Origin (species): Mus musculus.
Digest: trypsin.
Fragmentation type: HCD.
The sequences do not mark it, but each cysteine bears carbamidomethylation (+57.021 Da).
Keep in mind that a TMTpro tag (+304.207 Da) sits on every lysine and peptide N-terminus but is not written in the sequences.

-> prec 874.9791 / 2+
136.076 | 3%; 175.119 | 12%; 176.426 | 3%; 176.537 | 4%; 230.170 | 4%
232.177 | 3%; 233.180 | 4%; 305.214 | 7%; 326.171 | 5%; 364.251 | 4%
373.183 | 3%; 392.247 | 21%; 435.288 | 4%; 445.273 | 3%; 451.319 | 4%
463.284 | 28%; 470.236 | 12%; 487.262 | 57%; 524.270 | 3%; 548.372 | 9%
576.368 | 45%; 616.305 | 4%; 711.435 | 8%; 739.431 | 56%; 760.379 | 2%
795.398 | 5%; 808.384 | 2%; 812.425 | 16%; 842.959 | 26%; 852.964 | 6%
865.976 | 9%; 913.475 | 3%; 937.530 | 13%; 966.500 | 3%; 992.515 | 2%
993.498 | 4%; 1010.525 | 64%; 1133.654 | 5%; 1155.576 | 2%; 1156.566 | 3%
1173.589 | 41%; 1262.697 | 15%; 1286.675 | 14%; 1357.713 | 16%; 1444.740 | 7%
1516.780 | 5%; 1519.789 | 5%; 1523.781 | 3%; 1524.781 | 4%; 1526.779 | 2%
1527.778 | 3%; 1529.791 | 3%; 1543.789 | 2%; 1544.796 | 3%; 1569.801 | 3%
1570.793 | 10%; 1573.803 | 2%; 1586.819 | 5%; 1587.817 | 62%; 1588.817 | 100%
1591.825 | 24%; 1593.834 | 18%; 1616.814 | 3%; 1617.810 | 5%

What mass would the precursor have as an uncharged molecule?
In daltons, 1747.944, from (m/z − 1.00728) × 2.

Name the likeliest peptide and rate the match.
SAIYPTPVEPSQR
Posterior probability: 0.99

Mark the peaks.
175.119 is y1 +R | 487.262 is y4 +PSQ | 616.305 is y5 +E | 812.425 is y7 +PV | 913.475 is y8 +T | 1010.525 is y9 +P | 1173.589 is y10 +Y | 1286.675 is y11 +I | 1357.713 is y12 +A | 392.247 is b1 +S | 463.284 is b2 +A | 576.368 is b3 +I | 739.431 is b4 +Y | 937.530 is b6 +PT | 1133.654 is b8 +PV | 1262.697 is b9 +E | 373.183 is y3-17 | 470.236 is y4-17 | 795.398 is y7-17 | 992.515 is y9-18 | 993.498 is y9-17 | 1155.576 is y10-18 | 1156.566 is y10-17 | 445.273 is b2-18 | 364.251 is a1 | 435.288 is a2 | 548.372 is a3 | 711.435 is a4 | 865.976 is precursor-18(2+) | 326.171 is int. PVE | 524.270 is int. PTPVE | 136.076 is immonium Y | 305.214 is tag ion

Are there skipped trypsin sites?
No missed cleavages.

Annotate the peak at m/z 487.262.
What appears at m/z 487.262 is y4, namely the last 4 residues (PSQR), charge 1+.

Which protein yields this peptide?
Dedicator of cytokinesis protein 4 (Dock4, P59764), residues 1733 to 1745.

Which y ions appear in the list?
y1, y4, y5, y7, y8, y9, y10, y11 and y12.